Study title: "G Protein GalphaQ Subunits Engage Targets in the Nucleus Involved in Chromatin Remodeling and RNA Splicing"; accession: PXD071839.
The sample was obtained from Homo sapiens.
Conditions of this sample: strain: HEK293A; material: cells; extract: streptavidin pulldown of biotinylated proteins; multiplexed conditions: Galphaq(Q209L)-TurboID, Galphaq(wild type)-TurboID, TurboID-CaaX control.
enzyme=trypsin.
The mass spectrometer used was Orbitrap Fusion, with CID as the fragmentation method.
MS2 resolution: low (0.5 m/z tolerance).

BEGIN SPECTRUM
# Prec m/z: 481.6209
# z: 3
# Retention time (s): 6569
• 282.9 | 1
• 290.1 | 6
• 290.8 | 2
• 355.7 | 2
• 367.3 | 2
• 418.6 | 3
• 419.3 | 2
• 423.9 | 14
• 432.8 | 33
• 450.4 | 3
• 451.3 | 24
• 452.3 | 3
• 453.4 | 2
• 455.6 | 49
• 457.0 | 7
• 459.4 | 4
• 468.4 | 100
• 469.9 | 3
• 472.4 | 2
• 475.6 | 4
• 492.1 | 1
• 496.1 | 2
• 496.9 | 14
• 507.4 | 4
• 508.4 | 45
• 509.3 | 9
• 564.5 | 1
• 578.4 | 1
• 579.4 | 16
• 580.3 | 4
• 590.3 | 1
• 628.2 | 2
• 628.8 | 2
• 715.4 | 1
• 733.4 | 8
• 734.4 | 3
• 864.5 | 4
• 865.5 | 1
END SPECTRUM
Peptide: (tmtpro)-LVDTMAGK(tmtpro) - almost certain
Formula: C51[13C]14H113N11[15N]4O18S; Precursor error: -3.5 ppm; Bond coverage: 4 of 7; Species: Homo sapiens; Stretches of unproven order: L1-T4
Matched peaks: y3++ = 290.1, y4++ = 355.7, b4++ = 367.3, b5-H2O++ = 423.9, b5++ = 432.8, y1 = 451.3, y1 iso1 = 452.3, b6-H2O++ = 459.4, b6++ = 468.4, p-H2O+++ = 475.6, b7++ = 496.9, y2 = 508.4, y2 iso1 = 509.3, y3 = 579.4, y3 iso1 = 580.3, b4 = 733.4, b4 iso1 = 734.4, b5 = 864.5, b5 iso1 = 865.5